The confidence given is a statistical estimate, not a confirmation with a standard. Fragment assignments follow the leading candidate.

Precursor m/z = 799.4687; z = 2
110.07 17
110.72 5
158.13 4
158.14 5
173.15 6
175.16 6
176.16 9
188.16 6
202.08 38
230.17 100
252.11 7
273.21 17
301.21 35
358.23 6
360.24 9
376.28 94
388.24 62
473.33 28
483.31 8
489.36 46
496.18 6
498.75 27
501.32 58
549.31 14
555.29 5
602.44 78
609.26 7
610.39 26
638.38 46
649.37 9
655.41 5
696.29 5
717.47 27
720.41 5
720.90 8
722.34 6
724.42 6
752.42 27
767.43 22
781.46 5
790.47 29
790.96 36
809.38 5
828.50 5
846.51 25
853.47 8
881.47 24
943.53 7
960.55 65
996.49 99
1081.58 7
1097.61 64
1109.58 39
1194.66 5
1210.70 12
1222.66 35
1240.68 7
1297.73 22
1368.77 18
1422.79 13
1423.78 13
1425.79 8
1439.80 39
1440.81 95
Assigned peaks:
376.28	y1
489.36	y2
602.44	y3
717.47	y4
846.51	y5
960.55	y6
1097.61	y7
549.31	y7 2+
1210.70	y8
1297.73	y9
649.37	y9 2+
301.21	b1
388.24	b2
501.32	b3
638.38	b4
752.42	b5
881.47	b6
996.49	b7
498.75	b7 2+
1109.58	b8
555.29	b8 2+
1222.66	b9
828.50	y5-H2O
943.53	y6-NH3
483.31	b3-H2O
273.21	a1
360.24	a2
473.33	a3
610.39	a4
853.47	a6
1081.58	a8
1194.66	a9
790.47	precursor-H2O 2+
790.96	precursor-NH3 2+
252.11	int(HN)
496.18	int(HNED)
110.07	imm(H)
230.17	whole tag
Top hit: [+229.1629]-ASLHNEDIIK[+229.1629]
Match confidence: 0.99
Mods: a TMT 6/10/11-plex tag on the N-terminus and a TMT 6/10/11-plex tag on K10 | Monoisotopic mass: 1596.9241 Da | Precursor error: -0.8 ppm | Intensity explained: 78% | Precursor neutral mass: 1596.923 Da | Residues the ladder does not order: none

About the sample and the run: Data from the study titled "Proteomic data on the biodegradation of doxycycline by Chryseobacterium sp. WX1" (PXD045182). Origin (species): Chryseobacterium sp. P567. Sample details: strain: WX1; material: cells; time: 24 h; medium: doxycycline degradation medium. Proteolytic enzyme: trypsin. Which instrument and fragmentation? Orbitrap Exploris 480 and HCD.